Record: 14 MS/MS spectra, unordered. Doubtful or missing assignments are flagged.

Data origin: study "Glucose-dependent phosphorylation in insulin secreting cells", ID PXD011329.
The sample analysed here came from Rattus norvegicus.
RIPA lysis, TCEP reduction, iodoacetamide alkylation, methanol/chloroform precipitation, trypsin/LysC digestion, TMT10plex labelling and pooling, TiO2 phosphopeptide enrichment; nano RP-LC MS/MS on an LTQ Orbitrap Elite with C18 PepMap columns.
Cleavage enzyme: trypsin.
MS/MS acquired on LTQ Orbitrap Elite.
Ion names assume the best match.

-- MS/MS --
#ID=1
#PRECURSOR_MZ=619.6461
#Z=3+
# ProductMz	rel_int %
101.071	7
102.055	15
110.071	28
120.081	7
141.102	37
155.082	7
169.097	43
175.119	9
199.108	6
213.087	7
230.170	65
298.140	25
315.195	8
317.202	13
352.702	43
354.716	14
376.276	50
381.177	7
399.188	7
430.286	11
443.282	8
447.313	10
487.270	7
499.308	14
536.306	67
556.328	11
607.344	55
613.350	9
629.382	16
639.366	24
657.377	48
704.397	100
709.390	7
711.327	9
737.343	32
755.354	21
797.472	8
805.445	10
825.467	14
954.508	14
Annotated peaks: imm(E) 102.055, internal-PA-CO 141.102, internal-PA 169.097, internal-TP 199.108, tag ion 230.170, internal-PAE 298.140, b1+ 317.202, y4++ 352.702, y1+ 376.276, internal-TPAE 399.188, b2+ 430.286, b3-H3PO4+ 499.308, y2+ 536.306, b4-H3PO4+ 556.328, y3+ 607.344, b5-H3PO4+ 657.377, y4+ 704.397, b5-H2O+ 737.343, b5+ 755.354, y5+ 805.445, b7-H3PO4+ 825.467, b8-H3PO4+ 954.508
Top candidate: (+229.16)-SIS(+79.97)GTPAETPAC(+57.02)K(+229.16)
How sure: 95%
Molecular formula: C70[13C]8H132N17[15N]2O28PS | Cleavages seen: 8 of 12 | Observed mass: 1855.916 Da | Stretches of unproven order: S3-T5, P6-E8

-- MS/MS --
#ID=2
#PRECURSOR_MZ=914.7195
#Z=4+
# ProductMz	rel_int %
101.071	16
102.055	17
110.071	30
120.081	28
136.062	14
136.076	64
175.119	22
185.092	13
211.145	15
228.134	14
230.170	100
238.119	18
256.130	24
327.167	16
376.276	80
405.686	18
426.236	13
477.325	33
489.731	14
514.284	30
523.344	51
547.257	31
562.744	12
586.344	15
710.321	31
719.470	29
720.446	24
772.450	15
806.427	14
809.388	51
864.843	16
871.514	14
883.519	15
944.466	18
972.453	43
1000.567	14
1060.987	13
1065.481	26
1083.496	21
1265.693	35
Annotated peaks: imm(Q) 101.071, imm(E) 102.055, imm(Y) 136.076, tag ion 230.170, internal-PSA-H2O 238.119, internal-PSA 256.130, internal-PSAA 327.167, y1+ 376.276, internal-TPLN 426.236, y2+ 477.325, b3-H3PO4+ 514.284, y5+ 720.446, y6+ 883.519, b8-H2O+ 1065.481, b8+ 1083.496, y10+ 1265.693
Top candidate: (+229.16)-SNT(+79.97)PTSSVPSAAVTPLNESLQPLGDYGSVTK(+229.16)
How sure: 50%
Competing matches: (+229.16)-S(+79.97)NTPTSSVPSAAVTPLNESLQPLGDYGSVTK(+229.16) [5%]
Positional isomers that this scan does not fully resolve.
Observed mass: 3654.849 Da

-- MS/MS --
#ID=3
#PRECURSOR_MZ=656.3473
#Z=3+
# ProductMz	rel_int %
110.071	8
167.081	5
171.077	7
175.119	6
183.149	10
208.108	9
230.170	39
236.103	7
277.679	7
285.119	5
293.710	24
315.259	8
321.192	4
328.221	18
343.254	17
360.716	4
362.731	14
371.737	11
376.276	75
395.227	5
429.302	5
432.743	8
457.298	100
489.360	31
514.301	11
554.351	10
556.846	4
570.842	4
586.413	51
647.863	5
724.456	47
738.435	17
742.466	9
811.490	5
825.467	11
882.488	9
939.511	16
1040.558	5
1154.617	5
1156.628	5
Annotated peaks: tag ion 230.170, y3++ 293.710, a1+ 315.259, y4-H3PO4++ 328.221, b1+ 343.254, y5-H3PO4++ 371.737, y1+ 376.276, a2+ 429.302, b2+ 457.298, y2+ 489.360, b3+ 554.351, y3+ 586.413, b5+ 738.435, y5-H3PO4+ 742.466, b6+ 825.467, b7+ 882.488, b8+ 939.511, b9+ 1040.558
Top candidate: (+229.16)-INPPSSGGTSSS(+79.97)PIK(+229.16)
How sure: 95%
Molecular formula: C76[13C]8H142N19[15N]2O30P | Cleavages seen: 11 of 14 | Observed mass: 1966.020 Da | Stretches of unproven order: P4-S5, S10-S12

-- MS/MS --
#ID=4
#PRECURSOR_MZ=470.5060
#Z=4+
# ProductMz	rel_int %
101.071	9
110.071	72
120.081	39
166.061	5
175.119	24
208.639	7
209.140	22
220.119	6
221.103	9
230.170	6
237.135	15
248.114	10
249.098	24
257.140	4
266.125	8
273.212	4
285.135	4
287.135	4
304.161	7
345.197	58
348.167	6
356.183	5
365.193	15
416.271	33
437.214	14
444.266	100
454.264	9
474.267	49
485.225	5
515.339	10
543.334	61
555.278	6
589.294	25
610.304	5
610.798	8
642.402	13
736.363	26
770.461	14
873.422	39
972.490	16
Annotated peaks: imm(Q) 101.071, imm(H) 110.071, imm(F) 120.081, y1+ 175.119, internal-HV-CO 209.140, tag ion 230.170, internal-HV 237.135, internal-HF-CO 257.140, internal-QH 266.125, internal-HF 285.135, y2-NH3+ 287.135, y2+ 304.161, b1+ 345.197, internal-VQH 365.193, a2+ 416.271, y7++ 437.214, b2+ 444.266, b6++ 454.264, y4+ 474.267, a3+ 515.339, b3+ 543.334, y9++ 555.278, y5+ 589.294, y10-H2O++ 610.304, y10-NH3++ 610.798, b4+ 642.402, y6+ 736.363, b5+ 770.461, y7+ 873.422, y8+ 972.490
Top candidate: (+229.16)-DVVVQHVHFDGLER
How sure: 99%
Molecular formula: C81[13C]4H132N23[15N]O24 | Cleavages seen: 12 of 13 | Observed mass: 1877.995 Da | Stretches of unproven order: G11-L12

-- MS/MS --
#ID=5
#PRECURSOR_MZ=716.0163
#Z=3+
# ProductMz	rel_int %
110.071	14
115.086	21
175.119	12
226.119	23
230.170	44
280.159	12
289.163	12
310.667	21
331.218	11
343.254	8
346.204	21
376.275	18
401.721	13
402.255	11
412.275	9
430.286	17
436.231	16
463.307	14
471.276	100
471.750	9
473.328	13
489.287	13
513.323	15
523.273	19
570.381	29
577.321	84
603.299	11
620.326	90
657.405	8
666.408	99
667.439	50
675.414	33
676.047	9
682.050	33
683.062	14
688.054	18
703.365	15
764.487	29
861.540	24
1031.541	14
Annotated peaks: imm(H) 110.071, y1+ 175.119, tag ion 230.170, y2+ 289.163, y5++ 310.667, b1+ 343.254, b2-H2O+ 412.275, b2+ 430.286, b3-CH4SO+ 513.323, y4+ 523.273, b3+ 577.321, y5-NH3+ 603.299, y5+ 620.326, y6-H3PO4+ 703.365, b8+ 1031.541
Top candidate: (+229.16)-LSM(+15.99)PQSAAVNTT(+79.97)PPHNR
How sure: 85%
Competing matches: (+229.16)-LSM(+15.99)PQS(+79.97)AAVNTTPPHNR [10%]
Positional isomers that this scan does not fully resolve.
Molecular formula: C84[13C]4H146N26[15N]O31PS | Cleavages seen: 8 of 16 | Observed mass: 2145.027 Da | Stretches of unproven order: P4-A8, V9-T12, P14-H15

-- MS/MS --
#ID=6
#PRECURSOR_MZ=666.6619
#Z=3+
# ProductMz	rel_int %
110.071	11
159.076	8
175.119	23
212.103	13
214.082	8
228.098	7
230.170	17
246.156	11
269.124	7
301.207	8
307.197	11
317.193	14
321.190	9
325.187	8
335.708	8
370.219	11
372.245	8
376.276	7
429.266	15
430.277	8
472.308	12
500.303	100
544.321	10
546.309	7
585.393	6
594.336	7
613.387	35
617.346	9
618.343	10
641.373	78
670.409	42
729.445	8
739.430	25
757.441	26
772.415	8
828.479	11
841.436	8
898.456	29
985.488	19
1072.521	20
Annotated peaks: internal-SA 159.076, y1+ 175.119, internal-PN 212.103, tag ion 230.170, y2+ 246.156, b1+ 301.207, y3+ 317.193, y6++ 321.190, internal-PNL 325.187, b2+ 372.245, b3+ 429.266, y4+ 430.277, a4+ 472.308, b4+ 500.303, y5+ 544.321, a5+ 585.393, b5+ 613.387, y6+ 641.373, b6+ 670.409, a7+ 729.445, b7-H2O+ 739.430, b7+ 757.441, y7+ 772.415, b8+ 828.479, y8-H3PO4+ 841.436, y9-H3PO4+ 898.456, y10-H3PO4+ 985.488, y11-H3PO4+ 1072.521
Top candidate: (+229.16)-AAGALGSASSGS(+79.97)MPNLAAR
How sure: 95%
Molecular formula: C76[13C]4H138N24[15N]O30PS | Cleavages seen: 15 of 18 | Observed mass: 1996.964 Da | Stretches of unproven order: S9-S12

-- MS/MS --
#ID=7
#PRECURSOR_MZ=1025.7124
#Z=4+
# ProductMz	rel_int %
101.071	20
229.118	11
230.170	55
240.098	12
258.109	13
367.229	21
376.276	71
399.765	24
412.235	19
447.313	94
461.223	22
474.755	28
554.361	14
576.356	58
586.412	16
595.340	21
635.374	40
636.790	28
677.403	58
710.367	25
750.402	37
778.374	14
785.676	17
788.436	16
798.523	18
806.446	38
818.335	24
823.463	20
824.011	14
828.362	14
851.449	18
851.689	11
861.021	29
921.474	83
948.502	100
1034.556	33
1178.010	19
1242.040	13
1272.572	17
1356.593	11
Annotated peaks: imm(Q) 101.071, internal-ID 229.118, tag ion 230.170, internal-EQ-H2O 240.098, internal-EQ 258.109, b1+ 367.229, y1+ 376.276, y2+ 447.313, y3+ 576.356, b3+ 595.340, b9++ 636.790, y4+ 677.403, b4+ 710.367, y5-H2O+ 788.436, y5+ 806.446, b18+++ 818.335, b19+++ 861.021, y6+ 921.474, y7+ 1034.556, b18-H3PO4++ 1178.010, b19-H3PO4++ 1242.040, b9+ 1272.572
Top candidate: (+229.16)-HIDDTSQMDLFHRDS(+79.97)DDDQVEEQLDETEAK(+229.16)
How sure: 90%
Molecular formula: C161[13C]8H262N43[15N]2O69PS | Cleavages seen: 13 of 29 | Observed mass: 4098.820 Da | Stretches of unproven order: I2-D3, T5-D9, L10-D18, V20-Q23

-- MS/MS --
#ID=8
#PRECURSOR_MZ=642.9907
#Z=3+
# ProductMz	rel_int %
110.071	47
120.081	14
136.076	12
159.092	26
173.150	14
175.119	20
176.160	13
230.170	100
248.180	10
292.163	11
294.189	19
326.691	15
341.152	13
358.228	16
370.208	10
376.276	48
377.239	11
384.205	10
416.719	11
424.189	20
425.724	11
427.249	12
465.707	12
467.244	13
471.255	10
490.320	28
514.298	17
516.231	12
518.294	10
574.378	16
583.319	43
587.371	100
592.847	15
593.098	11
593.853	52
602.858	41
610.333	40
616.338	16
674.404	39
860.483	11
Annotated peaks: imm(H) 110.071, imm(F) 120.081, imm(W) 159.092, tag ion 230.170, b3-H3PO4++ 292.163, y3++ 294.189, b3++ 341.152, y1+ 376.276, b1+ 377.239, b5-H3PO4++ 384.205, b5-H2O++ 424.189, y2+ 490.320, b2+ 514.298, b3-H3PO4+ 583.319, y3+ 587.371, prec-H3PO4+++ 610.333, y4+ 674.404, y5+ 860.483
Top candidate: (+229.16)-FHS(+79.97)PSTTWSPNK(+229.16)
How sure: 99%
Molecular formula: C79[13C]8H130N19[15N]2O26P | Cleavages seen: 8 of 11 | Observed mass: 1925.950 Da | Stretches of unproven order: P4-T7

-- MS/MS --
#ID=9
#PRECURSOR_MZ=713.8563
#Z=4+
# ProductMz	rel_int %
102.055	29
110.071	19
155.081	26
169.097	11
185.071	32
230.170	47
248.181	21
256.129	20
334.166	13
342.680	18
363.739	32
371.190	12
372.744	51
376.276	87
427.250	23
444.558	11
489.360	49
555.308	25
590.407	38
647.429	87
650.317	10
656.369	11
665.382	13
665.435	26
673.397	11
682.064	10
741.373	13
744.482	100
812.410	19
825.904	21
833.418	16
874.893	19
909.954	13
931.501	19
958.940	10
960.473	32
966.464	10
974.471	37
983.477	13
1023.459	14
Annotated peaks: imm(H) 110.071, internal-PG 155.081, tag ion 230.170, internal-PGT 256.129, y5-H2O++ 363.739, y5++ 372.744, y1+ 376.276, b6++ 427.250, y2+ 489.360, y3+ 590.407, y4+ 647.429, y5+ 744.482, y12-NH3++ 874.893
Top candidate: (+229.16)-HSGRVSFSS(+79.97)QIS(+79.97)WIM(+15.99)PGTIK(+229.16)
How sure: 25%
Competing matches: (+229.16)-HSGRVSFS(+79.97)S(+79.97)QISWIM(+15.99)PGTIK(+229.16) [20%]; (+229.16)-HSGRVSFS(+79.97)SQIS(+79.97)WIM(+15.99)PGTIK(+229.16) [20%]
Positional isomers that this scan does not fully resolve.
Observed mass: 2851.396 Da

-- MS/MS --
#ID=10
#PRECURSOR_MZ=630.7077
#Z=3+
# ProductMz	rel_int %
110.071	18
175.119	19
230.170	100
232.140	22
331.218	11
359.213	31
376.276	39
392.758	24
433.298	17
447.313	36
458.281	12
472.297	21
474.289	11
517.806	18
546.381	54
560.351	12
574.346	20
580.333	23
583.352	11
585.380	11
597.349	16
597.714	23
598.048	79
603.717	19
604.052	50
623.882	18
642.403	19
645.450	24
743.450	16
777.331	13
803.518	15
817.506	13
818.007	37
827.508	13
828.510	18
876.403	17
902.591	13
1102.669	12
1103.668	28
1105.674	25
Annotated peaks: tag ion 230.170, y1+ 376.276, b3-H3PO4++ 392.758, y2+ 447.313, b4-H3PO4++ 474.289, b5-H3PO4++ 517.806, y3+ 546.381, b6-H3PO4++ 574.346, prec-H3PO4+++ 598.048, b7-H3PO4++ 623.882, y4+ 645.450
Top candidate: (+229.16)-QK(+229.16)S(+79.97)YSLVVAK(+229.16)
How sure: 98%
Molecular formula: C75[13C]12H148N16[15N]3O24P | Cleavages seen: 4 of 9 | Observed mass: 1889.101 Da | Stretches of unproven order: Q1-L6

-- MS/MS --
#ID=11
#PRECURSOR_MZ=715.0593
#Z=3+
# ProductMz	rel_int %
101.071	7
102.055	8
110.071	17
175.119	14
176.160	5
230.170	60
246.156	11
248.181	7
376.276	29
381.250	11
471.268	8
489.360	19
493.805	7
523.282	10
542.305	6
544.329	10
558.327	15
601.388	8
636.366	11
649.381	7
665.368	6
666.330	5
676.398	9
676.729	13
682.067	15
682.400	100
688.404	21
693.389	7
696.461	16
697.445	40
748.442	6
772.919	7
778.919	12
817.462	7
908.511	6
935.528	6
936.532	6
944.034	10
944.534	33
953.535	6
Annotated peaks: imm(Q) 101.071, imm(E) 102.055, tag ion 230.170, y1+ 376.276, b3++ 381.250, y2+ 489.360, b5++ 493.805, b6++ 558.327, b8-H3PO4++ 649.381, prec-H3PO4+++ 682.400, y5+ 748.442, b11-H3PO4++ 778.919, y6-H3PO4+ 817.462
Top candidate: (+229.16)-SSK(+229.16)PQELS(+79.97)SGDLK(+229.16)
How sure: 98%
Molecular formula: C81[13C]12H159N19[15N]3O32P | Cleavages seen: 6 of 12 | Observed mass: 2142.156 Da | Stretches of unproven order: S1-K3, P4-Q5, L7-S8, S9-D11

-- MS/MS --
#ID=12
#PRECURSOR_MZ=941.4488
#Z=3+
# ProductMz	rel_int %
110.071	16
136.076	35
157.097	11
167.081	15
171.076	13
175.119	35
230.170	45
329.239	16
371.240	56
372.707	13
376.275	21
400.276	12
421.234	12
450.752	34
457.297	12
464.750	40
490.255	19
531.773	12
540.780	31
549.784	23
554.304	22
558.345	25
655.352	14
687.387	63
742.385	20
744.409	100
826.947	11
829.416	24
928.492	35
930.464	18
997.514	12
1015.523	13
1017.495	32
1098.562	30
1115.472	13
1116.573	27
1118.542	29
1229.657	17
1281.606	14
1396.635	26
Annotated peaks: imm(Y) 136.076, y1+ 175.119, tag ion 230.170, b1+ 329.239, y3+ 371.240, b2+ 400.276, b3+ 457.297, y6-H3PO4+ 554.304, b4+ 558.345, y7-H3PO4+ 655.352, b5+ 687.387, y8-H3PO4+ 742.385, b6+ 744.409, y9-H3PO4+ 829.416, b8+ 928.492, y10-H3PO4+ 930.464, b9-H2O+ 997.514, b9+ 1015.523, y11-H3PO4+ 1017.495, b10-H2O+ 1098.562, y11+ 1115.472, b10+ 1116.573, y12-H3PO4+ 1118.542, b11+ 1229.657, y13-H3PO4+ 1281.606, y14-H3PO4+ 1396.635
Top candidate: (+229.16)-VAGTEGPSSTLVDYTSTSSTGGS(+79.97)PVR
How sure: 98%
Molecular formula: C112[13C]4H190N30[15N]O48P | Cleavages seen: 13 of 25 | Observed mass: 2821.325 Da | Stretches of unproven order: P7-S8, V12-T15, S16-S23, P24-V25

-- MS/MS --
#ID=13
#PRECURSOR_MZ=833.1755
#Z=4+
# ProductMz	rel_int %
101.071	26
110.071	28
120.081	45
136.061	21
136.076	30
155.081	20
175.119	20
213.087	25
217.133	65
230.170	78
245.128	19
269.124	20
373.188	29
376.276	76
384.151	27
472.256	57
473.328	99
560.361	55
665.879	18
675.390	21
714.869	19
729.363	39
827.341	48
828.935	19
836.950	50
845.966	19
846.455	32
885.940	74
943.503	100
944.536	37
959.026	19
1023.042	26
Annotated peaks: imm(Q) 101.071, imm(F) 120.081, internal-PG 155.081, internal-DP 213.087, internal-PF-CO 217.133, tag ion 230.170, internal-PF 245.128, internal-PGN 269.124, internal-PFQ 373.188, y1+ 376.276, internal-PGND 384.151, y7++ 472.256, y2+ 473.328, y3+ 560.361, b8-H3PO4++ 665.879, y4+ 675.390, b8++ 714.869, b5-H3PO4+ 729.363, b5+ 827.341, b11-H3PO4++ 836.950, y6+ 846.455, b11++ 885.940, y7+ 943.503, internal-PFK(+229.16)LND 944.536, b14-H3PO4++ 1023.042
Top candidate: (+229.16)-LDS(+79.97)SDPFK(+229.16)LNDPFQPFPGNDSPK(+229.16)
How sure: 60%
Competing matches: (+229.16)-LDSS(+79.97)DPFK(+229.16)LNDPFQPFPGNDSPK(+229.16) [40%]
Positional isomers that this scan does not fully resolve.
Observed mass: 3328.673 Da

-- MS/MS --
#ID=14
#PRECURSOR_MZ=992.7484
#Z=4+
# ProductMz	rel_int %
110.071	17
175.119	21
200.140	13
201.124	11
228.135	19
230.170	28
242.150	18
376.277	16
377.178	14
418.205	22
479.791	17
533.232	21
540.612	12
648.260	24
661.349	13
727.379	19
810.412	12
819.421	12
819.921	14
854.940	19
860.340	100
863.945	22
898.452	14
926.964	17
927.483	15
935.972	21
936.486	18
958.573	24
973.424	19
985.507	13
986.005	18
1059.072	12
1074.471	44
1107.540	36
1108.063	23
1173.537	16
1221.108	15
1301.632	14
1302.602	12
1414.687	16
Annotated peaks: y1+ 175.119, internal-LN-CO 200.140, internal-VT 201.124, internal-LN 228.135, tag ion 230.170, internal-IQ 242.150, y3+ 418.205, b5-H3PO4++ 479.791, y4+ 533.232, y5+ 648.260, b8-H2O++ 661.349, b9++ 727.379, b11-H2O++ 819.421, b11-H2O++ iso1 819.921, b12-H2O++ 854.940, y7+ 860.340, b12++ 863.945, b13-H2O++ 898.452, b14-H2O++ 926.964, b14++ 935.972, b5-H3PO4+ 958.573, y8+ 973.424, b15++ 985.507, b15++ iso1 986.005, y9+ 1074.471, b17++ 1107.540, y10+ 1173.537, b19++ 1221.108, y12+ 1414.687
Top candidate: (+229.16)-K(+229.16)TNSS(+79.97)PSVNTTASGVEDLNIIQVTIPDDDNER
How sure: 70%
Competing matches: (+229.16)-K(+229.16)TNS(+79.97)SPSVNTTASGVEDLNIIQVTIPDDDNER [20%]; (+229.16)-K(+229.16)T(+79.97)NSSPSVNTTASGVEDLNIIQVTIPDDDNER [5%]
Positional isomers that this scan does not fully resolve.
Observed mass: 3966.964 Da